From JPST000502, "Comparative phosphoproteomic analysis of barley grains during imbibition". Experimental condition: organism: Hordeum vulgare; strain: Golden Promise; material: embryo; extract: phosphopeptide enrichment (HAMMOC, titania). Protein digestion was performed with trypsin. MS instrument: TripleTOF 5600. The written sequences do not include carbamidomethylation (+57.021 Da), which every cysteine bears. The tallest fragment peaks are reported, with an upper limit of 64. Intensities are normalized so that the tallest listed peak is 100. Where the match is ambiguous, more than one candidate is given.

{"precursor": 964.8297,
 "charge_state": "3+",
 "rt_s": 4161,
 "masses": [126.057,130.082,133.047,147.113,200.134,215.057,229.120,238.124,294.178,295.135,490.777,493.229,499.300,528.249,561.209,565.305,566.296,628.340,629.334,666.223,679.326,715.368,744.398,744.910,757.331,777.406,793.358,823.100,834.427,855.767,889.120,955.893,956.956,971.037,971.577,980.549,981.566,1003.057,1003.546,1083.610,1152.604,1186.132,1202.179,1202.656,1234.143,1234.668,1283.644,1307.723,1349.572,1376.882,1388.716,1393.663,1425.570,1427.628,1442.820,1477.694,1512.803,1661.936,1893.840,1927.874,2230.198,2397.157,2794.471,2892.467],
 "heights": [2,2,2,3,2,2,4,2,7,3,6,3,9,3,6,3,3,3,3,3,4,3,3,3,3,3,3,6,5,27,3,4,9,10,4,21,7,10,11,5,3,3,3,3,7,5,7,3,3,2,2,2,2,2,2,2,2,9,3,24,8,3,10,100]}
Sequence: VEVPAS[Phospho]PQPVM[Oxidation]PTRVEVPAALEPVQR, probability 0.90
Calculated mass: 2891.4616 Da | Share of listed intensity explained: 55% | Bonds covered: 10 of 25 | Observed mass: 2891.467 Da
Explained peaks:
b2+	229.120
y9++	490.777
y4+	499.300
int PAS[Phospho]PQ	561.209
b6-H3PO4+	565.305
y5+	628.340
b14-H3PO4++	744.398
y23+++	855.767
b17++	956.956
y9+	980.549
y18++	1003.057
y23-H3PO4++	1234.143
y12+	1307.723
y25-NH3++	1388.716
y15+	1661.936
y20+	2230.198
y21+	2397.157
parent+	2892.467